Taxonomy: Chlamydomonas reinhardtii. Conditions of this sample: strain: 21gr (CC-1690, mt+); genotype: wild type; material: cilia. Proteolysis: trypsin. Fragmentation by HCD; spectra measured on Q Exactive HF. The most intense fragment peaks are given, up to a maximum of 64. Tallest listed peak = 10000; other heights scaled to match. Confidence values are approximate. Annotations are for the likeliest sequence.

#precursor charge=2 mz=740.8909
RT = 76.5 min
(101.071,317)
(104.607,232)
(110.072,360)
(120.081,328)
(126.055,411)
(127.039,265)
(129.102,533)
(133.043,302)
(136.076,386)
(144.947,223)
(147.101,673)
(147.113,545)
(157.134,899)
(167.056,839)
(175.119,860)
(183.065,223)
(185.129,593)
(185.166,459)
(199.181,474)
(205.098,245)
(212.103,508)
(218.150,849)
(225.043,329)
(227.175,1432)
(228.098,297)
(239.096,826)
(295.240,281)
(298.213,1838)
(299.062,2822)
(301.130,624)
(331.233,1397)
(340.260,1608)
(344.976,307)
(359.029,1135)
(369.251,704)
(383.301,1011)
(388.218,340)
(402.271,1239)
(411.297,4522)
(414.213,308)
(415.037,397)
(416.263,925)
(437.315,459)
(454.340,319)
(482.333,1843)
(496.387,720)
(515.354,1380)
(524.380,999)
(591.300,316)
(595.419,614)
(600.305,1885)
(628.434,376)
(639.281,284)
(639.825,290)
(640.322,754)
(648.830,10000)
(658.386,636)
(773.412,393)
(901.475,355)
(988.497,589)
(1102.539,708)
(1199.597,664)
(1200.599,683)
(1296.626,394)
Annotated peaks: 175.119 y1; 416.263 y4; 658.386 y6; 773.412 y7; 901.475 y8; 988.497 y9; 1102.539 y10; 1199.597 y11; 600.305 y11^2; 648.830 y12^2; 185.129 b2; 591.300 y11-18^2; 639.825 y12-18^2; 640.322 y12-17^2; 157.134 a2; 101.071 Imm-Q; 1200.599 y11 13C
Peptide matches:
- AIPPNSQDLEAGIR, 99%
Modified residues: none
Calculated mass: 1479.7682 Da
Bonds covered: 9 of 13
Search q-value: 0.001
Neutral mass: 1479.767 Da
Residues whose order the peaks leave open: A1-I2, L9-E10, A11-I13